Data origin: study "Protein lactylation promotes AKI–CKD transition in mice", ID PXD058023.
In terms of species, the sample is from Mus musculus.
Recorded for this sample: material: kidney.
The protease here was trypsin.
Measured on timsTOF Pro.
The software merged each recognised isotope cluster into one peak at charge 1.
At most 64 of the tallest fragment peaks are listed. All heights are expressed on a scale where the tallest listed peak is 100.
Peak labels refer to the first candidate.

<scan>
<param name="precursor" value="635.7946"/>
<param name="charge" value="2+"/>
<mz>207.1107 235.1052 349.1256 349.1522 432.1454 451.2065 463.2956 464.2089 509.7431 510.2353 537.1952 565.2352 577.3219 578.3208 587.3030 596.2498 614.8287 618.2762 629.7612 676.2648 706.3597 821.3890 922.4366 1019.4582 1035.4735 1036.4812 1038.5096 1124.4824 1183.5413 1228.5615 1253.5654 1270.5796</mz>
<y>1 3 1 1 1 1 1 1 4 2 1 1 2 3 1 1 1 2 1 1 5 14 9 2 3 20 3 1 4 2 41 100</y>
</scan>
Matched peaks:
  207.1107 a2+
  235.1052 b2+
  349.1522 b3+
  509.7431 y8-H2O++
  510.2353 y8-NH3++
  565.2352 b5+
  577.3219 y4+
  676.2648 b6-H2O+
  706.3597 y5+
  821.3890 y6+
  922.4366 y7+
  1019.4582 y8-NH3+
  1036.4812 y8+
  1124.4824 b9+
  1183.5413 y9+
  1270.5796 prec+
Suggested sequence: SFNTDEDTK[hydroxyisobutyryl]K
How sure: 90%
Modified residues: hydroxyisobutyrylation on K9; Chemical formula: C53H83N13O23; Calculated monoisotopic mass: 1269.5725 Da; Mass error: +1.7 ppm; Intensity explained: 72%; Bond coverage: 7 of 9; Source protein: UTP--glucose-1-phosphate uridylyltransferase (Ugp2, Q91ZJ5); Protein positions: 164-173; Taxon: Mus musculus; Observed mass: 1269.575 Da; Order taken from the database: D7-K9